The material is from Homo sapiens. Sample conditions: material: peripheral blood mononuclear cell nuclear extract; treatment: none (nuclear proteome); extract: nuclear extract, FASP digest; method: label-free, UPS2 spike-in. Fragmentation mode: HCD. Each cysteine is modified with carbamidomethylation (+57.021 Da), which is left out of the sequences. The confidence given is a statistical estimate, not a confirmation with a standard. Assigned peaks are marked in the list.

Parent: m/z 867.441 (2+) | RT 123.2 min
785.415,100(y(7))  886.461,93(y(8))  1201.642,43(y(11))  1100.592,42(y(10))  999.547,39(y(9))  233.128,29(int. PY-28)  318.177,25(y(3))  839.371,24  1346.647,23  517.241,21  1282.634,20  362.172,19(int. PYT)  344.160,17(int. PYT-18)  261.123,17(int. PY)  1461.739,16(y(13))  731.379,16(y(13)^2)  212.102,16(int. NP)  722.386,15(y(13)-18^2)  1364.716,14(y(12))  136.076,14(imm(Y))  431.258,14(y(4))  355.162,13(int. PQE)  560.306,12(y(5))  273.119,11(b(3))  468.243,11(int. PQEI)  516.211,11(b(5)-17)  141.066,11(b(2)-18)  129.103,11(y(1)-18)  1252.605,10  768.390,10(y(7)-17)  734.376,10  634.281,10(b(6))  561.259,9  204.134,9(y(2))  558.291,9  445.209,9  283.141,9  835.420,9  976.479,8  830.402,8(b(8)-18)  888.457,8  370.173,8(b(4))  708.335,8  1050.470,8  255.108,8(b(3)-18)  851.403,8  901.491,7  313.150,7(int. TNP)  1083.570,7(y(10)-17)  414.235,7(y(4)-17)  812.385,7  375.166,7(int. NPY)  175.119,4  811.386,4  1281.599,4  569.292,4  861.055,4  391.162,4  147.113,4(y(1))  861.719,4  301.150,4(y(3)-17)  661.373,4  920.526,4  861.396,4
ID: GTNPYTTITPQEINGK
Estimated confidence: 0.99
Elemental formula: C75H120N20O27
Explained intensity: 74%
Protein match: Alpha-actinin-1 (ACTN1, P12814)
Species: Homo sapiens
Measured neutral mass: 1732.867 Da